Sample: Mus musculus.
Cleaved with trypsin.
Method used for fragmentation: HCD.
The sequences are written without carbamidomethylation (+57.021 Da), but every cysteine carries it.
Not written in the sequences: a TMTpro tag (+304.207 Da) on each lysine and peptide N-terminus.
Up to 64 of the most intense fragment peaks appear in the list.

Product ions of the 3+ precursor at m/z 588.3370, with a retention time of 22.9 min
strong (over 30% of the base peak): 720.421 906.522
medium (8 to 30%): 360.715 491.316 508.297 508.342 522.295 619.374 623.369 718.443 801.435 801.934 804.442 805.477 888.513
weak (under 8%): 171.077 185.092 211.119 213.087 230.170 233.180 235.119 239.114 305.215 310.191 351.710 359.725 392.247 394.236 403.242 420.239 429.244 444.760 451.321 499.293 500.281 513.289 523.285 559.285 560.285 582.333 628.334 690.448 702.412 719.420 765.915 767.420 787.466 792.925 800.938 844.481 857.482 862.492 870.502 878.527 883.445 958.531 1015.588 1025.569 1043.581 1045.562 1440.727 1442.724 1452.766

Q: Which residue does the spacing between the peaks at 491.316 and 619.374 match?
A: gap=128.058; residue=glutamine (Q); residue mass=128.059

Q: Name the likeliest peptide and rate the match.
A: SVQVSTHPDGK, probability 99%

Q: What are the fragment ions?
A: 451.32 is y1 | 508.34 is y2 | 623.37 is y3 | 720.42 is y4 | 360.72 is y4++ | 857.48 is y5 | 429.24 is y5++ | 958.53 is y6 | 1045.56 is y7 | 523.29 is y7++ | 392.25 is b1 | 491.32 is b2 | 619.37 is b3 | 718.44 is b4 | 805.48 is b5 | 906.52 is b6 | 1043.58 is b7 | 522.30 is b7++ | 628.33 is b9++ | 702.41 is y4-H2O | 351.71 is y4-H2O++ | 420.24 is y5-H2O++ | 787.47 is b5-H2O | 888.51 is b6-H2O | 1025.57 is b7-H2O | 513.29 is b7-H2O++ | 690.45 is a4 | 878.53 is a6 | 1015.59 is a7 | 582.33 is precursor-H2O+++ | 185.09 is PD-CO internal | 211.12 is TH-CO internal | 213.09 is PD internal | 235.12 is HP internal | 239.11 is TH internal | 305.22 is whole tag

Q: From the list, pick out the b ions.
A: b1, b2, b3, b4, b5, b6, b7 and b9.